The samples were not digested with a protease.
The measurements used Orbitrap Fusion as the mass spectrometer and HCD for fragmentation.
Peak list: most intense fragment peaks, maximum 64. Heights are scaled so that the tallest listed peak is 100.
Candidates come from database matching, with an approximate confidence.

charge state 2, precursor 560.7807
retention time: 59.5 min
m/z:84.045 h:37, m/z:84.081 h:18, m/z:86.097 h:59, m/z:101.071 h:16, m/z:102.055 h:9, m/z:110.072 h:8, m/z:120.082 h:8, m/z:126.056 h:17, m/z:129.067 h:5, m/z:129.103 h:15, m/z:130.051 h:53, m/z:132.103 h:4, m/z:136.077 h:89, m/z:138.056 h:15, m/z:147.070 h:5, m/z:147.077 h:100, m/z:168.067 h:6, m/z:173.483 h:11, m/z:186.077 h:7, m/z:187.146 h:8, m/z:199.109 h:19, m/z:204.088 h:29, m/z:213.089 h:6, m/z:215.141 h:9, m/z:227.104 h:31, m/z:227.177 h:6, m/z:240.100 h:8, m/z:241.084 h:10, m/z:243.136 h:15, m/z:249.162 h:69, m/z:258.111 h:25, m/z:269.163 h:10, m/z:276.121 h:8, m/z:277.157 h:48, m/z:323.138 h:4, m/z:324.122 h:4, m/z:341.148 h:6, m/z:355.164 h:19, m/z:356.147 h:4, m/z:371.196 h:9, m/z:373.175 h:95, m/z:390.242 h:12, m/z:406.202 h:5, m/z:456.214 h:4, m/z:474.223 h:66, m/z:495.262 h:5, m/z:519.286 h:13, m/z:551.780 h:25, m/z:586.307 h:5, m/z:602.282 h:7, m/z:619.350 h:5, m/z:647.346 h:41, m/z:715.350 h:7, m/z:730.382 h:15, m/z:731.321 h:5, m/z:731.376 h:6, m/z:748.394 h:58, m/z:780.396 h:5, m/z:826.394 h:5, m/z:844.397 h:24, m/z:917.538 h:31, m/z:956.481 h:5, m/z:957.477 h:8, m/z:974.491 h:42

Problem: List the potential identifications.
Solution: YLLEQTPEQ (0.99)

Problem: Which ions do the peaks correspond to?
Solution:
84.045 → immonium E-H2O
86.097 → immonium L/I
101.071 → immonium Q
102.055 → immonium E
129.067 → y1-H2O+
130.051 → y1-NH3+
136.077 → immonium Y
147.077 → y1+
199.109 → internal-TP
215.141 → internal-LE-CO
227.104 → internal-PE
227.177 → internal-LL
243.136 → internal-LE
249.162 → a2+
258.111 → y2-H2O+
276.121 → y2+
277.157 → b2+
355.164 → y3-H2O+
356.147 → y3-NH3+
371.196 → internal-LEQ
373.175 → y3+
390.242 → b3+
456.214 → y4-H2O+
474.223 → y4+
519.286 → b4+
551.780 → precursor-H2O++
602.282 → y5+
619.350 → a5+
647.346 → b5+
730.382 → b6-H2O+
731.321 → y6+
748.394 → b6+
826.394 → y7-H2O+
956.481 → b8-H2O+
974.491 → b8+

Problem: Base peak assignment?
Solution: Ion: y1+. m/z: 147.077. Corresponds to the last residue (Q), charge 1+.

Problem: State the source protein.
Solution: Interferon regulatory factor 9 (IRF9, Q00978), residues 377 to 385.

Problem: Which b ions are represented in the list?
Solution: b2, b3, b4, b5, b6 and b8.